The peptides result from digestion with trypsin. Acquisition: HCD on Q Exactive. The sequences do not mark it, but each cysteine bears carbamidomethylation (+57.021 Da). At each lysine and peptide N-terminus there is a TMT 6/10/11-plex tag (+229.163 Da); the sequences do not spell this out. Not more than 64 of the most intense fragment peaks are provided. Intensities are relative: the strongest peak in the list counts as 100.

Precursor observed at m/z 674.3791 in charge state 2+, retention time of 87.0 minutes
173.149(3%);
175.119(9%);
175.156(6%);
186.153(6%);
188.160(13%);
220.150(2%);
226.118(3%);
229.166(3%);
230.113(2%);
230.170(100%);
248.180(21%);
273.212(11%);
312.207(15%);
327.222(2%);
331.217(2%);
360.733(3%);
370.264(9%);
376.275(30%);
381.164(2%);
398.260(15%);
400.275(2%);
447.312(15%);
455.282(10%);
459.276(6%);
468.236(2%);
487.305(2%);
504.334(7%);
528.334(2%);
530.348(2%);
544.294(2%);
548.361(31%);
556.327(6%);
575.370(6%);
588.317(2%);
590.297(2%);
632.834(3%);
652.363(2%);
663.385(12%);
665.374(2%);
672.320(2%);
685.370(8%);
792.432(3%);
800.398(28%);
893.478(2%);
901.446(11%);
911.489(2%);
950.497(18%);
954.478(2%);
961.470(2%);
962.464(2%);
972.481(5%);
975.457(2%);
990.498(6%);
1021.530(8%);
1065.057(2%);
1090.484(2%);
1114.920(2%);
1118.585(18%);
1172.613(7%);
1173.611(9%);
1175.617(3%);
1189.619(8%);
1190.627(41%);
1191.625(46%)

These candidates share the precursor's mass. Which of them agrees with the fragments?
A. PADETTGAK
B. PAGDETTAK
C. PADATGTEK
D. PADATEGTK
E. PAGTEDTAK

E.

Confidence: 99%
Identified fragments: 376.28 y1; 447.31 y2; 548.36 y3; 663.39 y4; 792.43 y5; 893.48 y6; 950.50 y7; 1021.53 y8; 327.22 b1; 398.26 b2; 455.28 b3; 556.33 b4; 685.37 b5; 800.40 b6; 901.45 b7; 972.48 b8; 530.35 y3-H2O; 954.48 b8-H2O; 370.26 a2; 528.33 a4; 665.37 prec-H2O++; 230.11 AGT internal; 230.17 cleaved tag